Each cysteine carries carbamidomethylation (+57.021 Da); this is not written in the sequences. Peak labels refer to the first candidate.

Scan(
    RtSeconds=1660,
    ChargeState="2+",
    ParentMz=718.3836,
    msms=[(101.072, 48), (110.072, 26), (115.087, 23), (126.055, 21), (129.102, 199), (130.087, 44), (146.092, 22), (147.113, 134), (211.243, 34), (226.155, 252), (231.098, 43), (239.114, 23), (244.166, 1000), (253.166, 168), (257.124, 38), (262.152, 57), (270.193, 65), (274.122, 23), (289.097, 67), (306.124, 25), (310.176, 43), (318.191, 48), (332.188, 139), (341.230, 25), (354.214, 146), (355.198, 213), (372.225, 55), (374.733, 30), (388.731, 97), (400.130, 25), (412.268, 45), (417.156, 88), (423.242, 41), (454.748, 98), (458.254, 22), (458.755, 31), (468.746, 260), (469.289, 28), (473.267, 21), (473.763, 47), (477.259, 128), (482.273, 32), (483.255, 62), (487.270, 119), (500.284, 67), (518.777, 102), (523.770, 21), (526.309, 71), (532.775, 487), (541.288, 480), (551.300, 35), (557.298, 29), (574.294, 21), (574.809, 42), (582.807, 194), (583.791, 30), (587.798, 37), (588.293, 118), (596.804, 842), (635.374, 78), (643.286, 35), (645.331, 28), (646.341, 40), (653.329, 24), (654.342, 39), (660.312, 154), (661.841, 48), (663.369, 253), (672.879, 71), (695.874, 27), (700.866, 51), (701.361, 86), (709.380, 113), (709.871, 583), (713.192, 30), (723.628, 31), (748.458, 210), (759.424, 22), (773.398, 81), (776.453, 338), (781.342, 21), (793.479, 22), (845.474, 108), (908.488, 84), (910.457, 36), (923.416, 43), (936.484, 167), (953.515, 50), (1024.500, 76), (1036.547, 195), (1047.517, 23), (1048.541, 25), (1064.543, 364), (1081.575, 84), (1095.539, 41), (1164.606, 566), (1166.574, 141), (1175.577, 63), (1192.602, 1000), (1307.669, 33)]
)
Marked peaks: 244.166: y(2) | 1192.602: b(11) | 596.804: b(11)²⁺ | 709.871: parent-NH3²⁺ | 1164.606: a(11) | 532.775: b(10)²⁺ | 1064.543: b(10) | 776.453: b(8) | 468.746: b(9)²⁺ | 663.369: b(7) | 226.155: y(2)-H2O | 355.198: y(3)-NH3 | 748.458: a(8) | 129.102: y(1)-H2O | 1036.547: a(10) | 253.166: b(2)-NH3 | 936.484: b(9) | 660.312: y(5) | 354.214: y(3)-H2O | 1166.574: y(11) | 332.188: b(7)²⁺ | 147.113: y(1) | 588.293: b(11)-NH3²⁺ | 709.380: parent-H2O²⁺ | 388.731: b(8)²⁺ | 417.156: int(CQQ) | 908.488: a(9) | 773.398: y(6) | 635.374: a(7) | 1024.500: y(9) | 526.309: b(6) | 289.097: int(CQ) | 500.284: y(4) | 270.193: b(2) | 1175.577: b(11)-NH3 | 483.255: y(4)-NH3 | 372.225: y(3) | 661.841: y(12)²⁺ | 101.072: immonium Q | 412.268: b(4) | 130.087: y(1)-NH3 | 1095.539: y(10) | 646.341: b(7)-NH3 | 257.124: int(QQ) | 587.798: b(11)-H2O²⁺ | 910.457: y(7) | 643.286: y(5)-NH3 | 482.273: y(4)-H2O | 583.791: y(11)²⁺ | 469.289: b(5) | 645.331: b(12)²⁺ | 110.072: immonium H | 341.230: b(3) | 653.329: y(12)-NH3²⁺ | 1047.517: b(10)-NH3 | 274.122: int(LC) | 759.424: b(8)-NH3 | 523.770: b(10)-H2O²⁺
Peptide call: IRAAGGHLCQQPK (prob. 99%)
Precursor error: +0.9 ppm
Share of listed intensity explained: 79%
Bond coverage: 12 of 12
Protein: Mucin-5B (MUC5B, Q9HC84)
Protein positions: 1533-1545
Taxon: Homo sapiens
Neutral mass: 1434.753 Da
Order taken from the database: none

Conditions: Sample: Homo sapiens. Experimental condition: material: stimulated saliva; extract: LysC and trypsin digest; method: nano-LC C18 reversed phase, Q Exactive HF, top12 DDA HCD. Proteolysis: trypsin. Precursors were fragmented using HCD.